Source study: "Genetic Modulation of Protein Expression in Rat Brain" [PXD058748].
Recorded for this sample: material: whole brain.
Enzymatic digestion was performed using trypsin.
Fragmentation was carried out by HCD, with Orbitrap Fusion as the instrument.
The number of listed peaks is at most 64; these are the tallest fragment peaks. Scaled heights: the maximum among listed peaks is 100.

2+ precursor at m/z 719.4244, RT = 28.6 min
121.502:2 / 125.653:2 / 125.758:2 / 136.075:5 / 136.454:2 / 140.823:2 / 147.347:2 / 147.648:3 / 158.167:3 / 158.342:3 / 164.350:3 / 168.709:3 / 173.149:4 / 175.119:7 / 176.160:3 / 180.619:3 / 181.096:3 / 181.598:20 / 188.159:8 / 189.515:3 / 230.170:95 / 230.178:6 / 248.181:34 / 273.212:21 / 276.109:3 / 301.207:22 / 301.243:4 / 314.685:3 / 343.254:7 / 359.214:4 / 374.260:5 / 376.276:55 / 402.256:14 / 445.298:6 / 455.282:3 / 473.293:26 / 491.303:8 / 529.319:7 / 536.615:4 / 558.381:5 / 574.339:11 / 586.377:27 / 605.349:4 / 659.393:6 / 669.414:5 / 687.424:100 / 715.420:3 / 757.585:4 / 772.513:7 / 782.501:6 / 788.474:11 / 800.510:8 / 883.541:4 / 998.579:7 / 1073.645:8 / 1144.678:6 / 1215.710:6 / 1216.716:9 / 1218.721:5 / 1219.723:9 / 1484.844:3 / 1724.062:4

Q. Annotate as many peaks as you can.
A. 376.276 -> y1 +K[TMT6plex], 491.303 -> y2 +D, 301.207 -> b1 +[TMT6plex]-A, 402.256 -> b2 +T, 473.293 -> b3 +A, 586.377 -> b4 +L, 687.424 -> b5 +T, 800.510 -> b6 +I, 574.339 -> y3-CH4SO, 788.474 -> y5-CH4SO, 1073.645 -> y8-CH4SO, 455.282 -> b3-H2O, 669.414 -> b5-H2O, 782.501 -> b6-H2O, 883.541 -> b7-CH4SO, 998.579 -> b8-CH4SO, 273.212 -> a1, 374.260 -> a2, 445.298 -> a3, 558.381 -> a4, 772.513 -> a6, 230.170 -> tag ion

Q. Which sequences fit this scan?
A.
#1 [TMT6plex]-ATALTIM[Oxidation]DK[TMT6plex]	confident

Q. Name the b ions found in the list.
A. b1, b2, b3, b4, b5 and b6.

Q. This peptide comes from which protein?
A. LDL receptor related protein 1B (Lrp1b, F1M443), residues 1457 to 1465 (not unique: other genes encoding it, 1).